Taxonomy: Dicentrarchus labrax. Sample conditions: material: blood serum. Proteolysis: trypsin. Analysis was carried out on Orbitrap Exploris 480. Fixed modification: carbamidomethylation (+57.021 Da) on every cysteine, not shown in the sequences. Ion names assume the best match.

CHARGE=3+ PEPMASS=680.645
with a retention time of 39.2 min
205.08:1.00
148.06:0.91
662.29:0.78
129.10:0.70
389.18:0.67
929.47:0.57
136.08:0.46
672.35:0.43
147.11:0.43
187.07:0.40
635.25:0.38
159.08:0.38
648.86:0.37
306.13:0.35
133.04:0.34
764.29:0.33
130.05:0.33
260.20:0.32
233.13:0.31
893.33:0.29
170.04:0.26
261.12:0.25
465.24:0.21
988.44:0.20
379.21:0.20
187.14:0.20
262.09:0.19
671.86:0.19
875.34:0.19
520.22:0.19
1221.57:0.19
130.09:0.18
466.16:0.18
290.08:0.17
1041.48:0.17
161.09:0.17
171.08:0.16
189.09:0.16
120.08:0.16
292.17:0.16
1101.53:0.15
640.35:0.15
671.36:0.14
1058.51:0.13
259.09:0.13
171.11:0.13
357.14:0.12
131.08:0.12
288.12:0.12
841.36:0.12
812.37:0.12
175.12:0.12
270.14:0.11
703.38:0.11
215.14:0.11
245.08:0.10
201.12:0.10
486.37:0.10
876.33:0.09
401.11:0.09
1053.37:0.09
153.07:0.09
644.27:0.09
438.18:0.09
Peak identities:
y1: 147.11
y6: 703.38
y8: 929.47
y8++: 465.24
y9: 1058.51
y10: 1221.57
y13++: 812.37
b2: 189.09
y1-H2O: 129.10
y1-NH3: 130.09
b2-H2O: 171.08
b3-H2O: 270.14
a2: 161.09
immonium C(cam): 133.04
immonium Y: 136.08
ID: TSVECEIYEPEAAEREK, strong, 90%
Chemical formula: C85H134N22O34S; Calculated monoisotopic mass: 2038.9154 Da; Matched intensity: 25%; Bond coverage: 7 of 16; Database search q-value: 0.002; Protein: Cystatin fetuin-B-type domain-containing protein (A0A8P4G3X5); Species: Dicentrarchus labrax; Observed mass: 2038.913 Da